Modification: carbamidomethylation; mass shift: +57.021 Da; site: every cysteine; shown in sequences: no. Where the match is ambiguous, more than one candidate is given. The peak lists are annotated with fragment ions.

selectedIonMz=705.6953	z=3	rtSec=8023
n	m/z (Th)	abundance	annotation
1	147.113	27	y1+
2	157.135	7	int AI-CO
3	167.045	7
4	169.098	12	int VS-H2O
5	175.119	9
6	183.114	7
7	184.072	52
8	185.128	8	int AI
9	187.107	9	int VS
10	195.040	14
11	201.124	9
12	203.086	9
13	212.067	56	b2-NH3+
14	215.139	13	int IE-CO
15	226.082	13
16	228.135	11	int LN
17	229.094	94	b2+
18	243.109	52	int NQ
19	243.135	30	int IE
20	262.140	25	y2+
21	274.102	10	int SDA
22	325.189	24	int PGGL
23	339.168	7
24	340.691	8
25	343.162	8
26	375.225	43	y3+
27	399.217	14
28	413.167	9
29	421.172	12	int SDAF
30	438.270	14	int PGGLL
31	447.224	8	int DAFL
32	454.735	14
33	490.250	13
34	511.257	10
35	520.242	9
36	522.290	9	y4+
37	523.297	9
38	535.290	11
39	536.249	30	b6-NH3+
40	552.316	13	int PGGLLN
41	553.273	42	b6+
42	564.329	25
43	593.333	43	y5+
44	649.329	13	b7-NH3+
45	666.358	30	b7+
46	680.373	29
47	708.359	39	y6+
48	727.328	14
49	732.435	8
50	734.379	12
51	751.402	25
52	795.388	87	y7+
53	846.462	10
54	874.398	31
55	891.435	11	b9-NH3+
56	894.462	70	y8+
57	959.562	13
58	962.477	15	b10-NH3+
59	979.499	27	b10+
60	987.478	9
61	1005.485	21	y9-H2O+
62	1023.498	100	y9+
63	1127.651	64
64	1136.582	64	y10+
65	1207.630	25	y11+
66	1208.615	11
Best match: NNPGGLLNQAIEVSDAFLDK
Estimated probability: 99%
Other candidates: n/a
Mods: none; Formula: C92H147N25O32; Calculated monoisotopic mass: 2114.0644 Da; Mass error: -0.2 ppm; Share of listed intensity explained: 69%; Bond coverage: 14 of 19; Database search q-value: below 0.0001; Stretches of unproven order: P3-L6, N8-Q9
Another precursor seems to contribute: AKDAPEDFLPALNDILMLK, 3+, precursor 705.38. Ions: b7+ at 727.328, y6+ at 732.435, b8+ at 874.398, y8+ at 959.562, b9+ at 987.478, y10+ at 1127.651

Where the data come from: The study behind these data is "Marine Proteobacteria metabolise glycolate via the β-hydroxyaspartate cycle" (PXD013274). Derived from Paracoccus denitrificans PD1222. Conditions of this sample: strain: PD1222; material: cells; time: mid-exponential phase; extract: SDS lysate, tryptic peptides (SP3). Digested with trypsin. MS/MS acquired on Q Exactive.